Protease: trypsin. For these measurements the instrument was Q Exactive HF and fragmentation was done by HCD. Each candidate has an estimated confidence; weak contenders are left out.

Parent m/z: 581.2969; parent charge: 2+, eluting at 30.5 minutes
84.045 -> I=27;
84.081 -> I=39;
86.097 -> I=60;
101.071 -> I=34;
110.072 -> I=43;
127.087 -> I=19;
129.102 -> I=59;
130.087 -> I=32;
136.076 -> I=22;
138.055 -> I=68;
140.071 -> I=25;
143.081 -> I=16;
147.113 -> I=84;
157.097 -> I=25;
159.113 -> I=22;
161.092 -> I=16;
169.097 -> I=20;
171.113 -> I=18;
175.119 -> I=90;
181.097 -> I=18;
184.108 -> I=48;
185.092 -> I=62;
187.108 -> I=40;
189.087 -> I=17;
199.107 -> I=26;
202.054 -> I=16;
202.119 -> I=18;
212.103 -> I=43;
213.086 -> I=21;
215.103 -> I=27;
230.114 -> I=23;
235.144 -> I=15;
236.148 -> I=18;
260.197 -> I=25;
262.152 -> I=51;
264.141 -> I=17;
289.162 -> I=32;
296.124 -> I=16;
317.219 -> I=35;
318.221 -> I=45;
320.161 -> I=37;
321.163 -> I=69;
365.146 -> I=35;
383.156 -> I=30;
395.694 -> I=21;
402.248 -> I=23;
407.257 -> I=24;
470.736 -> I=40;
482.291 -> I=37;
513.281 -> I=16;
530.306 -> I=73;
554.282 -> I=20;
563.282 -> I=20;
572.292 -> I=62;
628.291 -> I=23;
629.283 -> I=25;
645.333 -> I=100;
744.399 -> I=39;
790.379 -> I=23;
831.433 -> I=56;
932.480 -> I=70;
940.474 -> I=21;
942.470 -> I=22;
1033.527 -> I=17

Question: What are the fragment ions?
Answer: {"84.045": "imm. Q-NH3", "86.097": "imm. L/I", "101.071": "a1", "175.119": "y1", "202.119": "a2", "212.103": "b2-H2O", "213.086": "b2-NH3", "230.114": "b2", "289.162": "y2", "402.248": "y3", "513.281": "y4-NH3", "530.306": "y4", "572.292": "precursor-H2O++", "645.333": "y5", "744.399": "y6", "831.433": "y7", "932.480": "y8", "1033.527": "y9"}

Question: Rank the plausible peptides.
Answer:
1) QTTSVDQINR (0.99)